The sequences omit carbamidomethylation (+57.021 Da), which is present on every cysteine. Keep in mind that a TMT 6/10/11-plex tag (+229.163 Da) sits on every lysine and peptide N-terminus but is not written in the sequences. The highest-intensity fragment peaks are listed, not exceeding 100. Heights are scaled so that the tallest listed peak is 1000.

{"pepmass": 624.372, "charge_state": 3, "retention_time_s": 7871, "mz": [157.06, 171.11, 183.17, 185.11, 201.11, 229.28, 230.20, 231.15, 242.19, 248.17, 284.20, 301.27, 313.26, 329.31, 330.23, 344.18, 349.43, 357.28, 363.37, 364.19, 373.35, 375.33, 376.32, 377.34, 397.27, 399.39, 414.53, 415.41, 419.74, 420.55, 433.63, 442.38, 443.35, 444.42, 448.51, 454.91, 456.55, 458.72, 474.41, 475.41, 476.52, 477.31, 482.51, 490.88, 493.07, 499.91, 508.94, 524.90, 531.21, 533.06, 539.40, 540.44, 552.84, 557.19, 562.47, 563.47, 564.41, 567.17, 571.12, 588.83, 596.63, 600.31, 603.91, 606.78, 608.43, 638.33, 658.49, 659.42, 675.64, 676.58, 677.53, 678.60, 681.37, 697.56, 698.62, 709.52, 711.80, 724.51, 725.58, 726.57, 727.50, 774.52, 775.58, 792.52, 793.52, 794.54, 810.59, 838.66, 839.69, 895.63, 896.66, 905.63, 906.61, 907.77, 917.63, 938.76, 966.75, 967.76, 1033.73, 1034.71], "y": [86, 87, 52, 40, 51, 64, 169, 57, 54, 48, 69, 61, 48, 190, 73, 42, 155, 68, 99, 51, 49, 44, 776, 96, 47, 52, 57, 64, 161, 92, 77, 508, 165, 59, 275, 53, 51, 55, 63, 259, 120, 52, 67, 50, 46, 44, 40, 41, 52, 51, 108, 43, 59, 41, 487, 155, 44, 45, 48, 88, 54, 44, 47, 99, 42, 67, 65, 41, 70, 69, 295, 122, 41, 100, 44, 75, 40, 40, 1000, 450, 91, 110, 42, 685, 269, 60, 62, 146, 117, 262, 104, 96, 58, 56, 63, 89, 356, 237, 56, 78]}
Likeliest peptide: VLPWLGAIDDSVK
Confidence: 99%
Could also be: none
Modifications: only the fixed ones
Matched intensity: 62%
Backbone bonds with an ion: 12 of 12
Order not shown by the fragments: none
Peak assignments:
y1 +K 376.32
y2 +V 475.41
y3 +S 562.47
y4 +D 677.53
y5 +D 792.52
y6 +I 905.63
y8 +GA 1033.73
b1 +V 329.31
b2 +L 442.38
b3 +P 539.40
b4 +W 725.58
b4++ 363.37
b5 +L 838.66
b6 +G 895.63
b6++ 448.51
b7 +A 966.75
y5-H2O 774.52
a4 697.56
y1 isotope 377.34
b2 isotope 443.35
y3 isotope 563.47
y4 isotope 678.60
b4 isotope 726.57
y5-H2O isotope 775.58
y5 isotope 793.52
b6 isotope 896.66
y6 isotope 906.61
b7 isotope 967.76

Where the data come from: Organism: Homo sapiens. Proteins were cut into peptides with trypsin. Peptides were fragmented with HCD and the spectra were recorded on Orbitrap Fusion. Low-resolution MS/MS; allow 0.5 m/z on fragment masses.